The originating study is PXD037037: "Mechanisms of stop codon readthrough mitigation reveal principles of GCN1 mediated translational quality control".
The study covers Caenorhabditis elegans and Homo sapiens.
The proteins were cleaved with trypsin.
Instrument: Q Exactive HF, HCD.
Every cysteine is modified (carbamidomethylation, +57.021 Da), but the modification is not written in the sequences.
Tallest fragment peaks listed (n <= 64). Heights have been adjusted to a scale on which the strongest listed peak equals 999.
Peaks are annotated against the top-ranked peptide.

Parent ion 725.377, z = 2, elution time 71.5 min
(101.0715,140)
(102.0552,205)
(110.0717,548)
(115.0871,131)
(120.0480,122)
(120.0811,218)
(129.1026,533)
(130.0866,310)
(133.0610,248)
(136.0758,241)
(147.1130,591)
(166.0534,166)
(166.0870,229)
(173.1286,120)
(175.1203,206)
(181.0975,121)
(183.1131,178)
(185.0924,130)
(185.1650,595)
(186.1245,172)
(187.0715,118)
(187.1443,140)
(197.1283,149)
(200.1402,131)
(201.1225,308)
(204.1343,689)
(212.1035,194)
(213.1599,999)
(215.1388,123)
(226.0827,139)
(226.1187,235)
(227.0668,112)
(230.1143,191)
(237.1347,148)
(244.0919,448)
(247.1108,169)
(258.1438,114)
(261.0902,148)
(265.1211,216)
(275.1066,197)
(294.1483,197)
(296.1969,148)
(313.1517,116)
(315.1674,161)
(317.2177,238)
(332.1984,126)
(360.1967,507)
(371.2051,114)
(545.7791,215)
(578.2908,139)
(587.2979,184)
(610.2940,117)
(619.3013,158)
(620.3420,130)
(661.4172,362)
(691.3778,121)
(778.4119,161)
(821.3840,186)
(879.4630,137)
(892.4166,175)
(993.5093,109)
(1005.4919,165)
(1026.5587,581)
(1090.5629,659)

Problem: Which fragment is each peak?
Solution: 147.1130: y1 +K | 204.1343: y2 +G | 317.2177: y3 +I | 620.3420: y6 +GM(ox)V | 691.3778: y7 +A | 778.4119: y8 +S | 879.4630: y9 +T | 993.5093: y10 +N | 1090.5629: y11 +P | 545.7791: y11(2+) | 619.3013: y12(2+) +M(ox) | 213.1599: b2 +IV | 360.1967: b3 +M(ox) | 129.1026: y1-18 | 130.0866: y1-17 | 186.1245: y2-18 | 1026.5587: y11-64 | 587.2979: y12-64(2+) | 610.2940: y12-18(2+) | 296.1969: b3-64 | 185.1650: a2 | 332.1984: a3 | 313.1517: int PNT

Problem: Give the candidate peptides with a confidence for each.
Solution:
1. IVM(ox)PNTSAGM(ox)VIGK 0.99

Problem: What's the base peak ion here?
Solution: m/z 213.1599 is due to b2, that is, the first 2 residues (IV), charge 1+.